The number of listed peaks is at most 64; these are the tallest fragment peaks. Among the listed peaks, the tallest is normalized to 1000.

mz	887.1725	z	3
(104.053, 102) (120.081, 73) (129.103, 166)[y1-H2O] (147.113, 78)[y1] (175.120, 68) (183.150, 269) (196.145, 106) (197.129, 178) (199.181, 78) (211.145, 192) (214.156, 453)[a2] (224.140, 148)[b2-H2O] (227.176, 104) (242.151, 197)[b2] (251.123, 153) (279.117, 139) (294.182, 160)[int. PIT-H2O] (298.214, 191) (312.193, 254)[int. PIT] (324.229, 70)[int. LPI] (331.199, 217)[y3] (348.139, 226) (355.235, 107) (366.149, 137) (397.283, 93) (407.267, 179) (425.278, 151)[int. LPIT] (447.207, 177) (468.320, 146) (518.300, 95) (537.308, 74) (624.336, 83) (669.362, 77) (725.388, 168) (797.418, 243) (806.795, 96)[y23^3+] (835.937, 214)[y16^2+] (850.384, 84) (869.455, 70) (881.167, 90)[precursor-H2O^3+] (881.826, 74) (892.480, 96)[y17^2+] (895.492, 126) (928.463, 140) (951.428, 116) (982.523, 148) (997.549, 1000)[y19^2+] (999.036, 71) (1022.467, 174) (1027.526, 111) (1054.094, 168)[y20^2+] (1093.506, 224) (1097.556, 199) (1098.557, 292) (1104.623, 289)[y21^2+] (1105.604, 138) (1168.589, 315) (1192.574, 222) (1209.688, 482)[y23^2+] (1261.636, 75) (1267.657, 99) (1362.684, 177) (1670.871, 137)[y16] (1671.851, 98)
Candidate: QLPITLPILPIASEKKDEAEAAPSK
Probability correct: 90%
Molecular formula: C120H203N29O38
Monoisotopic mass: 2658.4844 Da
Error: +4.2 ppm
Intensity explained: 41%
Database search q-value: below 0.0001
Protein: ATP synthase gamma chain (atpG, Q72E03)
Residues: 182-206
Species: Nitratidesulfovibrio vulgaris
Likely co-fragmented peptide: MFSVPGKVDTAQMVADSGITSGSFVK [z=3] - 279.117: b2 | 366.149: b3 | 537.308: y5 | 624.336: y6 | 725.388: y7 | 895.492: y9 | 982.523: y10 | 1097.556: y11 | 1168.589: y12 | 1261.636: b12 | 1267.657: y13

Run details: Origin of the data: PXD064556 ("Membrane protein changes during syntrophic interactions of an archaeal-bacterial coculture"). The study covers Nitratidesulfovibrio vulgaris str. Hildenborough and Methanococcus maripaludis S2. Sample details: material: whole cells; medium: CCMA medium, anaerobic, 37 °C; time: stationary phase. Protease for the digest: trypsin. Fragmentation by HCD; spectra measured on Orbitrap Exploris 480.